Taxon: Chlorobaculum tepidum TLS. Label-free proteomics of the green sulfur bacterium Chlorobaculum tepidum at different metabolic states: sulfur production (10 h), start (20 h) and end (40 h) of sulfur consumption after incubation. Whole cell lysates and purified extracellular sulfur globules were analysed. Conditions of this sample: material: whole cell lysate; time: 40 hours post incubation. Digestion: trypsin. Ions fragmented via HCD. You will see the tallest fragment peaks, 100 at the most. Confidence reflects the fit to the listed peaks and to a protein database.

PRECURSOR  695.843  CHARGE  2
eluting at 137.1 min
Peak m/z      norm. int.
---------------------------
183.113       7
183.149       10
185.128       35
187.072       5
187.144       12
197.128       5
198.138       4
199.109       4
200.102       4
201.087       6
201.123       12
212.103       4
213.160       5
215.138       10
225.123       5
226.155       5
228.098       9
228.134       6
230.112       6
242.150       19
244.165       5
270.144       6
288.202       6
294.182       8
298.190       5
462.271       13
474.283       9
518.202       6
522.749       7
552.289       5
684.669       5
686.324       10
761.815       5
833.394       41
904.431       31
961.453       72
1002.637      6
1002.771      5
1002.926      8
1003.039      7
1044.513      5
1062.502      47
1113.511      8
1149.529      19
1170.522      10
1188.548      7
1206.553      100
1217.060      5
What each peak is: 288.202 = y2 +IR; 474.283 = y3 +W; 686.324 = y5 +N(-17.03)D; 833.394 = y6 +F; 904.431 = y7 +A; 961.453 = y8 +G; 1062.502 = y9 +T; 1149.529 = y10 +S; 1206.553 = y11 +G; 185.128 = b2 +AI; 242.150 = b3 +G; 522.749 = y9-H2O^2; 1188.548 = y11-H2O; 212.103 = TGA-H2O internal; 230.112 = TGA internal
Candidate: AIGSTGAFN(-17.03)DWIR
ID confidence: likely
Observed mass: 1389.671 Da